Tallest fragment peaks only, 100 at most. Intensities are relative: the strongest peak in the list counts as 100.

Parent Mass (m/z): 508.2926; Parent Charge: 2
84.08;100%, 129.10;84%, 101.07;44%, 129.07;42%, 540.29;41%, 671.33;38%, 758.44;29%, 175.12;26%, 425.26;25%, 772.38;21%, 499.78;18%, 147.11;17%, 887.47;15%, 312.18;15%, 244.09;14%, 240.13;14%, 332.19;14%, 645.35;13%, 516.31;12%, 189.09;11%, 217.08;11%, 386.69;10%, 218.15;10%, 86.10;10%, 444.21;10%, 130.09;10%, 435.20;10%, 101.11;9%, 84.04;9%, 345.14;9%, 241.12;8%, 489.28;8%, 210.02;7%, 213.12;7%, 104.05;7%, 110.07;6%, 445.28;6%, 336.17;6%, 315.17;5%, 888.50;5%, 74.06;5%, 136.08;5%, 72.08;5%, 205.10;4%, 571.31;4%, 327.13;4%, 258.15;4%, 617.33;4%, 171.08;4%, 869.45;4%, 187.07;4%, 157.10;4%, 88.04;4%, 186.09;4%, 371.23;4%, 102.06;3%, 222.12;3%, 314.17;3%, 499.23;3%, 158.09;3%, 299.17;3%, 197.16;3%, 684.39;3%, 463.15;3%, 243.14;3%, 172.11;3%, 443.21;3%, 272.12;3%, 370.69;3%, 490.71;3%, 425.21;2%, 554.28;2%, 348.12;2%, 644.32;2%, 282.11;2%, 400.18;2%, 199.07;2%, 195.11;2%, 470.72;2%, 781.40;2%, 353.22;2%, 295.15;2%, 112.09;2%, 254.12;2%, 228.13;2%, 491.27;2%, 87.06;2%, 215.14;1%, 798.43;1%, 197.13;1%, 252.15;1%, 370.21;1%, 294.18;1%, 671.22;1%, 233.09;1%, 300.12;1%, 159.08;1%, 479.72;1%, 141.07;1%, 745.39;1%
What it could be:
1. KELEALNAK, 0.99
PTMs: none
Formula: C44H78N12O15
Mass error: -0.3 ppm
Backbone bonds with an ion: 7 of 8
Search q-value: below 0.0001
Observed mass: 1014.571 Da
Order taken from the database: K1-E2
Labelled peaks: y1 +K at 147.11 | y2 +A at 218.15 | y3 +N at 332.19 | y4 +L at 445.28 | y5 +A at 516.31 | y6 +E at 645.35 | y7 +L at 758.44 | b2 +KE at 258.15 | b3 +L at 371.23 | b5 +EA at 571.31 | b6 +L at 684.39 | b7 +N at 798.43 | y1-H2O at 129.10 | y1-NH3 at 130.09 | y3-NH3 at 315.17 | b2-H2O at 240.13 | b2-NH3 at 241.12 | b3-H2O at 353.22 | b5-NH3 at 554.28 | a1 at 101.11 | p-NH3^2 at 499.78 | int ALN at 299.17 | int LEA at 314.17 | int ALNA at 370.21 | int ELEA at 443.21 | Imm-E-H2O at 84.04 | Imm-K-NH3 at 84.08 | Imm-L/I at 86.10 | Imm-N at 87.06 | Imm-E at 102.06
Apparently also in the isolation window: GADTMDIHR/2 at m/z 508.24, with b2 at 129.07 | y1 at 175.12 | b3 at 244.09 | y2 at 312.18 | b4 at 345.14 | y3 at 425.26 | y4 at 540.29 | y5 at 671.33 | y6 at 772.38

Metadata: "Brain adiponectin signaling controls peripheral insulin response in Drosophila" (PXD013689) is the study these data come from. The sample originates from Drosophila melanogaster. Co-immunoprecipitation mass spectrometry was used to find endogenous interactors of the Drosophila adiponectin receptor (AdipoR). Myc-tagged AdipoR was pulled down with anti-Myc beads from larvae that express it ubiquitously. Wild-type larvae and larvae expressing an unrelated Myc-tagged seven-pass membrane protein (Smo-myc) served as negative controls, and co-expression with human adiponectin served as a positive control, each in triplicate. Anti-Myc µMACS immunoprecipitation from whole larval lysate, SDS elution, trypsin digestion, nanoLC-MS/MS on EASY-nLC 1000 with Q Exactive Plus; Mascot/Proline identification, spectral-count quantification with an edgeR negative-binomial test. Sample conditions: material: whole larvae lysate; extract: anti-Myc immunoprecipitation. Digestion of the proteins employed trypsin.